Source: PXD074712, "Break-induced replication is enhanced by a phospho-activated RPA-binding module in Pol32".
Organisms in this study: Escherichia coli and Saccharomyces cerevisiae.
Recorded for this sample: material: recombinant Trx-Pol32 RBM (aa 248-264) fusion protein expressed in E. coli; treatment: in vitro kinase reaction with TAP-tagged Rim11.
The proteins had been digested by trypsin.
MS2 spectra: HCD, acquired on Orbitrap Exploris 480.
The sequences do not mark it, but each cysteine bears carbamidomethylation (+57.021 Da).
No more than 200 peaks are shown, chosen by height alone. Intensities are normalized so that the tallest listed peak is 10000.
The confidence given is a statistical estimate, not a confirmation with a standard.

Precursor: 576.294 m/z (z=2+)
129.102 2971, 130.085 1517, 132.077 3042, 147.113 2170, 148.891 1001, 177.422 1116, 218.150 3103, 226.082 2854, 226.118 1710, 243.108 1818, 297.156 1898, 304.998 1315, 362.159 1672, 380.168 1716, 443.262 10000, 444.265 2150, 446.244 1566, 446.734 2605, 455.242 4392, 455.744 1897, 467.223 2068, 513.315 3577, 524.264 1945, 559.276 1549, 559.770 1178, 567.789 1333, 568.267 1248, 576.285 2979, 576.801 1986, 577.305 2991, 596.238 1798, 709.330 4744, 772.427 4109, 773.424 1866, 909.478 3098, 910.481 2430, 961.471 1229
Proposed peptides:
#1 NQHSEIPQAK (confidence 99%)
Formula: C48H78N16O17 | Bond coverage: 6 of 9 | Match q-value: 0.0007 | Measured neutral mass: 1150.573 Da
Ions assigned: 147.113 (y1) | 218.150 (y2) | 443.262 (y4) | 772.427 (y7) | 909.478 (y8) | 455.242 (y8²⁺) | 243.108 (b2) | 380.168 (b3) | 596.238 (b5) | 709.330 (b6) | 129.102 (y1-H2O) | 130.085 (y1-NH3) | 446.734 (y8-NH3²⁺) | 226.082 (b2-NH3) | 362.159 (b3-H2O) | 226.118 (int PQ) | 297.156 (int PQA) | 467.223 (int HSEI) | 444.265 (y4 iso1) | 455.744 (y8²⁺ iso1) | 773.424 (y7 iso1) | 910.481 (y8 iso1)